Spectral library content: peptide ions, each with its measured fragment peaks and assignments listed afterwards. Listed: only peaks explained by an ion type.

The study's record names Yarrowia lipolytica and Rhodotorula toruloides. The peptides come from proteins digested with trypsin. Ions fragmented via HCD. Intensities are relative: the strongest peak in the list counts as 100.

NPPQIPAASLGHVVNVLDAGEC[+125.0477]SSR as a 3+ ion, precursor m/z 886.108
184.107 | 15% = a2; 212.102 | 7% = b2; 226.118 | 11% = int. PQ; 309.154 | 3% = b3; 339.202 | 8% = int. PQI; 420.187 | 5% = b4-NH3; 437.214 | 3% = b4; 533.271 | 5% = b5-NH3; 550.299 | 7% = b5; 592.311 | 4% = b12 2+
691.381 | 4% = b14 2+; 763.306 | 4% = y6; 815.743 | 16% = y23 3+; 834.344 | 12% = y7; 848.094 | 45% = y24 3+; 880.107 | 5% = prec-H2O 3+; 949.368 | 10% = y8; 969.965 | 3% = y18 2+; 1045.011 | 5% = y20-H2O 2+; 1054.014 | 100% = y20 2+
1062.449 | 14% = y9; 1110.554 | 17% = y21 2+; 1161.517 | 4% = y10; 1166.073 | 4% = y22-NH3 2+; 1174.585 | 8% = y22 2+; 1223.110 | 76% = y23 2+; 1275.560 | 13% = y11; 1374.627 | 17% = y12; 1473.693 | 6% = y13
Probability: 99%